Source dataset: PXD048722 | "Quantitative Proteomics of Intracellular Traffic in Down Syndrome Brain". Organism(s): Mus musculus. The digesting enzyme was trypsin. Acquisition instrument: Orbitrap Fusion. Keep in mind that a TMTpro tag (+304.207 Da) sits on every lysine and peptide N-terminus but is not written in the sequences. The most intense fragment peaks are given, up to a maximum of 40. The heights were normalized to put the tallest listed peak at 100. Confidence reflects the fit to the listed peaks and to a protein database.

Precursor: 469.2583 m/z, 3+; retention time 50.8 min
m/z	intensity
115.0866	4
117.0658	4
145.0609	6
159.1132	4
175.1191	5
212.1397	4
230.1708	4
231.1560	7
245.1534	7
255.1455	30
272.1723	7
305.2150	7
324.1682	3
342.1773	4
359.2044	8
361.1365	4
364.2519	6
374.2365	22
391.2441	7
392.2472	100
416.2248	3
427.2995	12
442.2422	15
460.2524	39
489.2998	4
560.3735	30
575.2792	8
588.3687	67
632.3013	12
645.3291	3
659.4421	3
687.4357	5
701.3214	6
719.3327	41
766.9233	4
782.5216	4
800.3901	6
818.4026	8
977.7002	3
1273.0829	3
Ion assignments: y1 (175.1191), y2 (272.1723), y3 (359.2044), y4 (460.2524), y5 (575.2792), y6 (632.3013), y7 (719.3327), y8 (818.4026), b1 (392.2472), b2 (489.2998), b3 (588.3687), b4 (687.4357), y2-NH3 (255.1455), y3-NH3 (342.1773), y4-H2O (442.2422), y7-H2O (701.3214), y8-H2O (800.3901), a1 (364.2519), a3 (560.3735), a4 (659.4421), SG-CO internal (117.0658), SG internal (145.0609), SGDT internal (361.1365), tag ion (305.2150)
Match: SPVVSGDTSPR [0.99]
Calculated monoisotopic mass: 1404.7533 Da | Mass error: -0.2 ppm | Cleavages seen: 10 of 10 | Protein: Microtubule-associated protein tau (Mapt, P10637) | Protein positions: 688-698 | Species: Mus musculus | Neutral mass: 1404.753 Da | Order not fixed by the main ion series: none